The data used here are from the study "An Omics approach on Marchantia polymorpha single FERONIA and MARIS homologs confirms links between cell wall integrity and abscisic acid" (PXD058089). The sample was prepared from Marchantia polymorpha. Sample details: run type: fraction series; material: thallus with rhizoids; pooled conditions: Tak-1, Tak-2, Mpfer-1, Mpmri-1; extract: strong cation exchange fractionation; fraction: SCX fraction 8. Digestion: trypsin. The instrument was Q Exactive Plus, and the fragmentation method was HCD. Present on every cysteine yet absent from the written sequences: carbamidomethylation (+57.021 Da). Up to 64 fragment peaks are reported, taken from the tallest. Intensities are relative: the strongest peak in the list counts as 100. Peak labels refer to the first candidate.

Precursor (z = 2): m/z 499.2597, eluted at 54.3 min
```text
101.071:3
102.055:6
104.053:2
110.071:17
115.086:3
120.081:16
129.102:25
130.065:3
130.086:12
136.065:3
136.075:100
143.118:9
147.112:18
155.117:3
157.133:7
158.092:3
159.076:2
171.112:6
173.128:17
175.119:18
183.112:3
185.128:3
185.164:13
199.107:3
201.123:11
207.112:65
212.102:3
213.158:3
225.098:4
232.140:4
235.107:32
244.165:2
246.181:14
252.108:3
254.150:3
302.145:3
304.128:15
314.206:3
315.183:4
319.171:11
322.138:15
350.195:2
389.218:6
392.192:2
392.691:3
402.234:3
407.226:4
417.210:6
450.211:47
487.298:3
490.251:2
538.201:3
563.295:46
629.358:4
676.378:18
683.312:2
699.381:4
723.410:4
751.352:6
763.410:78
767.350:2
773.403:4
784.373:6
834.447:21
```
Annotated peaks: 175.119 y1 | 232.140 y2 | 319.171 y3 | 450.211 y4 | 563.295 y5 | 676.378 y6 | 763.410 y7 | 834.447 y8 | 235.107 b2 | 322.138 b3 | 158.092 y1-NH3 | 302.145 y3-NH3 | 304.128 b3-H2O | 417.210 b4-H2O | 207.112 a2 | 490.251 precursor-H2O++ | 159.076 int. AS | 173.128 int. SL-CO | 183.112 int. SL-H2O | 201.123 int. SL | 314.206 int. SLI | 104.053 M immonium | 136.075 Y immonium
Call: YASLIMSGR (secure)
Elemental formula: C43H72N12O13S; Theoretical neutral mass: 996.5063 Da; Precursor error: -1.4 ppm; Matched intensity: 68%; Observed mass: 996.505 Da; Order taken from the database: none